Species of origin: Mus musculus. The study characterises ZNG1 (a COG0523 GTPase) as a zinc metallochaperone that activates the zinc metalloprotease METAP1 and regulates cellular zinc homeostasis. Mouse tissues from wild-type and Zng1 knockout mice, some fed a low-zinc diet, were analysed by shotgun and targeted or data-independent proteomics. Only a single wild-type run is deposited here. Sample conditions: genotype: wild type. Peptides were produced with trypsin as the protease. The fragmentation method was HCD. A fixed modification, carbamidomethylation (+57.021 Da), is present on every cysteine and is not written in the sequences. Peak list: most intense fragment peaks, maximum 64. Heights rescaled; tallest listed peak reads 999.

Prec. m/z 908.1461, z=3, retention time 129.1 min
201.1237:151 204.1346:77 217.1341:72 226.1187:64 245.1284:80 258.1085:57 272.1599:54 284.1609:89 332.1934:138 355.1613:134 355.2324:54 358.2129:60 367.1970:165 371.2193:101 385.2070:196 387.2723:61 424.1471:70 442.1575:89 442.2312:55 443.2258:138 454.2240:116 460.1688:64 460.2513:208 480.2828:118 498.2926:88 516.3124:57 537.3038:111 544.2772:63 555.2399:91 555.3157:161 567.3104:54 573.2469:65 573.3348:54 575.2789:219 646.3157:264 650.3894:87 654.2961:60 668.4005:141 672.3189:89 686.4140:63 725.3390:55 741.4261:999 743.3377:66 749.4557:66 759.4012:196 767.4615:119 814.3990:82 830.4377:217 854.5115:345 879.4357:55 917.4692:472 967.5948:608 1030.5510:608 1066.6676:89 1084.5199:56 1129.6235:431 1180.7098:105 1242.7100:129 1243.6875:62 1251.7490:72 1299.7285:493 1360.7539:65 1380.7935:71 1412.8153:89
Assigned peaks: internal-PQE = 355.16; internal-IVAA = 355.23; y6++ = 371.22; y3 = 387.27; b5-H2O = 442.16; b5 = 460.17; y4 = 516.31; b6-H2O = 555.24; b6 = 573.25; b7 = 672.32; b8-H2O = 725.34; y6 = 741.43; b9 = 814.40; y7 = 854.51; y8 = 967.59; y9 = 1066.67; y10 = 1180.71; y11 = 1251.75; y12 = 1380.79
Candidate: EGGSEIVAATAQEVEANVLIPQEVLR (99%)
Theoretical neutral mass: 2721.4185 Da; Precursor mass error: -0.7 ppm; Intensity explained: 34%; Bonds covered: 13 of 25; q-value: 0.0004; From protein: Paternally-expressed gene 3 protein (Peg3, Q3URU2); Location: 1343-1368; Taxon: Mus musculus